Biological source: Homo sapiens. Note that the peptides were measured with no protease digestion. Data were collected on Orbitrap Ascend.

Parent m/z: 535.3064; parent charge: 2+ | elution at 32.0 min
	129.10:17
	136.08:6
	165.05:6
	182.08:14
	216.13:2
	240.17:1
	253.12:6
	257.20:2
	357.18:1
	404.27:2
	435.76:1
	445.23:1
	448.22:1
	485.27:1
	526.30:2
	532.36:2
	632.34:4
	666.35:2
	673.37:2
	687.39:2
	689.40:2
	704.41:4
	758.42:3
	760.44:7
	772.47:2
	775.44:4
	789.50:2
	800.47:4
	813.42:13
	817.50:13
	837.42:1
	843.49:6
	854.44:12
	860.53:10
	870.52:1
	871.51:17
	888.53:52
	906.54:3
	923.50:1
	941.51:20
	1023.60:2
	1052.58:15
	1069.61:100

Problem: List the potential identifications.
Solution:
1) KKFKGDLAY	99%

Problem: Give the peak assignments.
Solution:
136.08: immonium Y
182.08: y1
240.17: b2-NH3
253.12: y2
257.20: b2
357.18: GDLA internal
404.27: b3
435.76: b8-H2O 2+
448.22: FKGD internal
526.30: prec-H2O 2+
532.36: b4
666.35: y6
687.39: b6-NH3
704.41: b6
789.50: a7
800.47: b7-NH3
813.42: y7
817.50: b7
860.53: a8
870.52: b8-H2O
871.51: b8-NH3
888.53: b8
923.50: y8-H2O
941.51: y8
1069.61: prec